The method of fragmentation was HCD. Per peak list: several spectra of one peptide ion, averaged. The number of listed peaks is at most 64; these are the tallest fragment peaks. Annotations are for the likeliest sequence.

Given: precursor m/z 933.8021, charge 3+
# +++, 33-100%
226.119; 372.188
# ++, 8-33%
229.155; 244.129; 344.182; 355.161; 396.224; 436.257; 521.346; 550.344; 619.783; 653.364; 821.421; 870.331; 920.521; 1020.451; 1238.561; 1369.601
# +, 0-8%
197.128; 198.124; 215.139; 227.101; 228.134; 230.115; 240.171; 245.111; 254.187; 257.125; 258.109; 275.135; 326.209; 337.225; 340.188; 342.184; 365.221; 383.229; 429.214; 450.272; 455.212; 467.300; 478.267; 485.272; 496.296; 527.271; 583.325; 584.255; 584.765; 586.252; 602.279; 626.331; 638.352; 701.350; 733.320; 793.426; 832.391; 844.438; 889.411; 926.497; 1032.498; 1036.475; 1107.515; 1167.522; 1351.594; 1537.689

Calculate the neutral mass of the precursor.
Taking the proton mass 1.00728 off the m/z and then multiplying by 3 gives 2798.384 Da.

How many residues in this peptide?
26 amino acid residues.

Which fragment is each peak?
275.135 (y_2) | 372.188 (y_3) | 485.272 (y_4) | 653.364 (y_6) | 920.521 (y_9) | 342.184 (b_3) | 586.252 (b_5) | 733.320 (b_6) | 832.391 (b_7) | 889.411 (b_8) | 1020.451 (b_9) | 1167.522 (b_10) | 1238.561 (b_11) | 257.125 (y_2-H2O) | 258.109 (y_2-NH3) | 355.161 (y_3-NH3) | 340.188 (int. PLE) | 365.221 (int. PAVP) | 396.224 (int. PALN) | 429.214 (int. M[Oxidation]PAL) | 436.257 (int. PAVPA) | 455.212 (int. PLED) | 602.279 (int. PLEDF) | 701.350 (int. PLEDFV)

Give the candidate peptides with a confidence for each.
MPLEDFVGMFAM[Oxidation]PALNVPAVPAIPQQ
Est. probability: 95%
Next best: none